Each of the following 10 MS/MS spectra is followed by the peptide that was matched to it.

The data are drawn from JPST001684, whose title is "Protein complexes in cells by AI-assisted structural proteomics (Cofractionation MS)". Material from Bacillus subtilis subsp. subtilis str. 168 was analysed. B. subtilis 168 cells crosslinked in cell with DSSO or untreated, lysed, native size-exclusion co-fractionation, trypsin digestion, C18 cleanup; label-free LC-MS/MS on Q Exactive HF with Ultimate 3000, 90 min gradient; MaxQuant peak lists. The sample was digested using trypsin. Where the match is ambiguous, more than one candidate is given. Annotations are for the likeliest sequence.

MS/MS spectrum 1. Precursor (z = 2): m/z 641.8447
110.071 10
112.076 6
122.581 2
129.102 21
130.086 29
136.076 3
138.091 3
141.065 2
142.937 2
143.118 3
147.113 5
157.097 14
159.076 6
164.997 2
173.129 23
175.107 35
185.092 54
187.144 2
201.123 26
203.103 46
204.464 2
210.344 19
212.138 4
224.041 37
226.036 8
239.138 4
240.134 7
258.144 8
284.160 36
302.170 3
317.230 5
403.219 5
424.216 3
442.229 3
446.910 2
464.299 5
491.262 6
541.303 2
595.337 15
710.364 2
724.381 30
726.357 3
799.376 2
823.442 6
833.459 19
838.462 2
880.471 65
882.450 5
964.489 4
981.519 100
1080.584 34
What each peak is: 129.102 y1-H2O+; 130.086 y1-NH3+; 136.076 imm. Y; 147.113 y1+; 403.219 b7-H2O++; 710.364 b6+; 823.442 b7+
Proposed sequence: KSMLYSLQAGGK
Match confidence: 90%

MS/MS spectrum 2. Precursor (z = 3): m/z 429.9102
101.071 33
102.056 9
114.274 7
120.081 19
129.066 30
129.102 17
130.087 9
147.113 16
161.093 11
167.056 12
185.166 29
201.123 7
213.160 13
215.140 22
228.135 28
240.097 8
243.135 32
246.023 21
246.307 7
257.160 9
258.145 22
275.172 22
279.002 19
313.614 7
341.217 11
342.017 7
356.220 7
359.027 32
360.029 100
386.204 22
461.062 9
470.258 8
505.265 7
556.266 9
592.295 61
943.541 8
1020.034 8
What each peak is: 101.071 a2+; 102.056 imm. E; 129.066 b2+; 129.102 y1-H2O+; 130.087 y1-NH3+; 147.113 y1+; 228.135 b3+; 257.160 y2-H2O+; 258.145 y2-NH3+; 275.172 y2+; 341.217 b4+; 356.220 LEL internal; 386.204 y3-H2O+; 470.258 b5+; 505.265 y4+; 592.295 y5+
Proposed sequence: GAVLELISTEQK
Match confidence: 99%

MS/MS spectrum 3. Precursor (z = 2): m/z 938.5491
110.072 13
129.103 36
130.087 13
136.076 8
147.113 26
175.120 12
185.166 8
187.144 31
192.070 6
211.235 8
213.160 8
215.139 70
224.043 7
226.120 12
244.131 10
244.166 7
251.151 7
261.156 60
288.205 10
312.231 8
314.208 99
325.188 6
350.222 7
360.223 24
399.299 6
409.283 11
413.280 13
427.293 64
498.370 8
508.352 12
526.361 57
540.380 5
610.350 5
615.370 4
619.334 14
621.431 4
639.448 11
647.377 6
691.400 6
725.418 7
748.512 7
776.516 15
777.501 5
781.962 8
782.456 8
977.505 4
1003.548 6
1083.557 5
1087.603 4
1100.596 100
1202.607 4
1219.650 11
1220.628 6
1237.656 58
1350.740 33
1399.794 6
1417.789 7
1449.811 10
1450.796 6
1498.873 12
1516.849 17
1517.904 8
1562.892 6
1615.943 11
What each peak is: 110.072 imm. H; 129.103 y1-H2O+; 130.087 y1-NH3+; 147.113 y1+; 185.166 LV-CO internal; 187.144 a2+; 213.160 LV internal; 215.139 b2+; 244.131 y2-NH3+; 251.151 IH internal; 261.156 y2+; 312.231 VIV internal; 314.208 b3+; 325.188 PNL internal; 350.222 VIH internal; 360.223 y3+; 399.299 a4+; 409.283 b4-H2O+; 427.293 b4+; 498.370 a5+; 508.352 b5-H2O+; 526.361 b5+; 615.370 b11++; 619.334 y11++; 621.431 b6-H2O+; 639.448 b6+; 647.377 y6+; 725.418 y13++; 748.512 a7+; 776.516 b7+; 781.962 y14++; 1003.548 y9+; 1083.557 y10-NH3+; 1100.596 y10+; 1219.650 y11-H2O+; 1220.628 y11-NH3+; 1237.656 y11+; 1350.740 y12+; 1399.794 b13-H2O+; 1417.789 b13+; 1449.811 y13+; 1498.873 b14-H2O+; 1562.892 y14+; 1615.943 b15+
Proposed sequence: TLVIVIHPNLETSVVNK
Match confidence: 99%

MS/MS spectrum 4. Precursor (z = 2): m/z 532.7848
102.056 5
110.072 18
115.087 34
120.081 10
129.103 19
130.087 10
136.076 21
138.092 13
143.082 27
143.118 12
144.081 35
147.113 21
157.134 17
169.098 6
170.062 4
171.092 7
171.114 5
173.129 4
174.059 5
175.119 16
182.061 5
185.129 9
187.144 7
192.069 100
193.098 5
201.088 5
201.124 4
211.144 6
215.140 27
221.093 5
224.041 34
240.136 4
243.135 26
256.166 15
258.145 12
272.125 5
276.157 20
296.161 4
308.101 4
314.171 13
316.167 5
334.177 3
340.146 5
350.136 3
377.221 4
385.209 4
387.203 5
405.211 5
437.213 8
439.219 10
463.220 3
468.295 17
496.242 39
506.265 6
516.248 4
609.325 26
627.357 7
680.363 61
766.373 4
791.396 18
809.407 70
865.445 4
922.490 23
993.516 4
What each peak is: 102.056 imm. E; 115.087 a2+; 129.103 y1-H2O+; 130.087 y1-NH3+; 136.076 imm. Y; 143.082 b2+; 143.118 LG-CO internal; 147.113 y1+; 157.134 AI-CO internal; 171.114 LG internal; 185.129 AI internal; 193.098 GY-CO internal; 201.088 EA internal; 215.140 IE-CO internal; 221.093 GY internal; 243.135 IE internal; 256.166 b3+; 258.145 y2-H2O+; 276.157 y2+; 296.161 y5-H2O++; 314.171 AIE internal; 334.177 LGY internal; 350.136 GYE internal; 385.209 b4+; 405.211 y7++; 439.219 y3+; 463.220 LGYE internal; 496.242 y4+; 609.325 y5+; 680.363 y6+; 791.396 y7-H2O+; 809.407 y7+; 922.490 y8+
Proposed sequence: AAIEALGYEK
Match confidence: 99%

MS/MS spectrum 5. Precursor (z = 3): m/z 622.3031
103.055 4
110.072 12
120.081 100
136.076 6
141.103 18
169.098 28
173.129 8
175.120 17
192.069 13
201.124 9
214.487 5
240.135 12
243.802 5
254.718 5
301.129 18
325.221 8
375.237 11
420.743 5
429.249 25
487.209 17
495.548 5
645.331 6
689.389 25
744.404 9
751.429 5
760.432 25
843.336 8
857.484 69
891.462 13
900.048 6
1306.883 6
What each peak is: 110.072 imm. H; 120.081 imm. F; 136.076 imm. Y; 141.103 PA-CO internal; 169.098 PA internal; 173.129 IS-CO internal; 175.120 y1+; 201.124 IS internal; 301.129 b2+; 375.237 y3+; 429.249 y8++; 487.209 b3+; 645.331 y12-H2O++; 689.389 y6+; 760.432 y7+; 843.336 b7-H2O+; 857.484 y8+
Proposed sequence: YHWASESFPASNISLR
Match confidence: 90%

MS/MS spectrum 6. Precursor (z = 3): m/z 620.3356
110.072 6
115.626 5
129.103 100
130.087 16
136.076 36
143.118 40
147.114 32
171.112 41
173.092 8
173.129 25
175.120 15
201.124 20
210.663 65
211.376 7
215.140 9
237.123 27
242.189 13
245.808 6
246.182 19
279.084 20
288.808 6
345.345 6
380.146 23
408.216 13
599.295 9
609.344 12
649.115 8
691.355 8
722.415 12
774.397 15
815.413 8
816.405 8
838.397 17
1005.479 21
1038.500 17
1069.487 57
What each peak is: 110.072 imm. H; 129.103 y1-H2O+; 130.087 y1-NH3+; 147.114 y1+; 609.344 b5+; 691.355 y6+; 722.415 b6+; 774.397 y7-CH4SO+; 838.397 y7+; 1038.500 y9+
Proposed sequence: KHLTEIVSLM[Oxidation]SDQLTK
Match confidence: 90%

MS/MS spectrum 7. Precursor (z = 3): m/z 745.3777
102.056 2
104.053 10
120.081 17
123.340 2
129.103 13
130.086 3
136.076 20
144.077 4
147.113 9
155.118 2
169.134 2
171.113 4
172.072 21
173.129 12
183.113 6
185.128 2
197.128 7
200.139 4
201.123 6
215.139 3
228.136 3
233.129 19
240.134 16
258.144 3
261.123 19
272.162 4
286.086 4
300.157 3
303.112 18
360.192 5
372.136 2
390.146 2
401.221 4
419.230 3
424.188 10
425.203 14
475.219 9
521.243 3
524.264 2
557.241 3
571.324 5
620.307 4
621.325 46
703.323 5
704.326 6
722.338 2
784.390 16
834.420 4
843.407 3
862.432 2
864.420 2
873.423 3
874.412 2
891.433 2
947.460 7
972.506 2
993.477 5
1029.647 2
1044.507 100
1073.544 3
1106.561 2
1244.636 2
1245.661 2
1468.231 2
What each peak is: 104.053 imm. M; 120.081 imm. F; 129.103 y1-H2O+; 130.086 y1-NH3+; 136.076 imm. Y; 144.077 a2+; 147.113 y1+; 169.134 VP-CO internal; 171.113 LG internal; 172.072 b2+; 173.129 SI-CO internal; 183.113 SI-H2O internal; 185.128 IA internal; 197.128 VP internal; 201.123 SI internal; 233.129 PY-CO internal; 240.134 GVT-H2O internal; 258.144 GVT internal; 261.123 PY internal; 272.162 SIA internal; 286.086 b3-NH3+; 303.112 b3+; 360.192 VPY internal; 372.136 b4-H2O+; 390.146 b4+; 419.230 SIAF internal; 424.188 PYY internal; 425.203 y3+; 475.219 PVYD internal; 521.243 PYYP internal; 524.264 y4+; 557.241 b6-NH3+; 620.307 PYYPV internal; 621.325 y5+; 703.323 b7-H2O+; 784.390 y6+; 834.420 b8+; 873.423 b9-H2O+; 874.412 b9-NH3+; 891.433 b9+; 947.460 y7+; 972.506 b10-H2O+; 1044.507 y8+; 1073.544 b11-H2O+; 1244.636 y10+
Proposed sequence: NGMSIAFLGVTVPYYPVYDK
Match confidence: 99%

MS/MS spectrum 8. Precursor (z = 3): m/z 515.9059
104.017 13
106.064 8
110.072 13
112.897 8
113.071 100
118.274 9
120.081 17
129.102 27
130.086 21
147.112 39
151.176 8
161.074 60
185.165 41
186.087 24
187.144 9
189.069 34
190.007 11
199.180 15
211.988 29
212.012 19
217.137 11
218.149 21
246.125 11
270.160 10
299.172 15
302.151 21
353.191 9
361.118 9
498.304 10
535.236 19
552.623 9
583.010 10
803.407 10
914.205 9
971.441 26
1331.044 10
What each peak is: 110.072 imm. H; 129.102 y1-H2O+; 130.086 y1-NH3+; 147.112 y1+; 161.074 a2+; 189.069 b2+; 302.151 b3+; 361.118 C[+71.0371]GE internal; 535.236 y5+; 971.441 y9+
Proposed sequence: GMIVC[+71.0371]GELHSDADK
Match confidence: 90%

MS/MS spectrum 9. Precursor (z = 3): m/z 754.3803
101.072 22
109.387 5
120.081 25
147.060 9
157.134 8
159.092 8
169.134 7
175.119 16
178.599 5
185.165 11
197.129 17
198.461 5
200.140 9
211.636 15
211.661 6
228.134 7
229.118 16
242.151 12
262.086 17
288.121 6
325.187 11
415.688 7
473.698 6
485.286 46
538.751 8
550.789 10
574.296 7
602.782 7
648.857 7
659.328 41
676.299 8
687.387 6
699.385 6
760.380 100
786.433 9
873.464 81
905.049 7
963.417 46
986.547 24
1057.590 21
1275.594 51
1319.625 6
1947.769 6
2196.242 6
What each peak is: 101.072 imm. Q; 175.119 y1+; 229.118 DL internal; 242.151 LQ internal; 262.086 b2+; 288.121 TAD internal; 485.286 y4+; 659.328 y5+; 676.299 b6+; 760.380 y6+; 873.464 y7+; 963.417 b9+; 986.547 y8+; 1057.590 y9+; 1275.594 b12+
Proposed sequence: M[+15.9949]NSVDLTADLQALLTC[+71.0371]PNVR
Match confidence: 90%

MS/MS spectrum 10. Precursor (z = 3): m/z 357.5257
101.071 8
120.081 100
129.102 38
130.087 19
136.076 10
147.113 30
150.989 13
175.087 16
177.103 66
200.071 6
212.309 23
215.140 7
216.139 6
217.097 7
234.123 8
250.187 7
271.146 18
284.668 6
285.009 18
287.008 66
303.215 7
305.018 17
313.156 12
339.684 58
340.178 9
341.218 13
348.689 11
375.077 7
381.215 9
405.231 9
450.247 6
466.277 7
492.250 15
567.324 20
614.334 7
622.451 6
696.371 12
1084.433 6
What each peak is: 120.081 imm. F; 129.102 y1-H2O+; 130.087 y1-NH3+; 136.076 imm. Y; 147.113 y1+; 234.123 a2+; 303.215 y2+; 339.684 y5-H2O++; 340.178 y5-NH3++; 348.689 y5++; 405.231 y6++; 466.277 y3+; 567.324 y4+; 696.371 y5+
Proposed sequence: NFIETYRK
Match confidence: 99%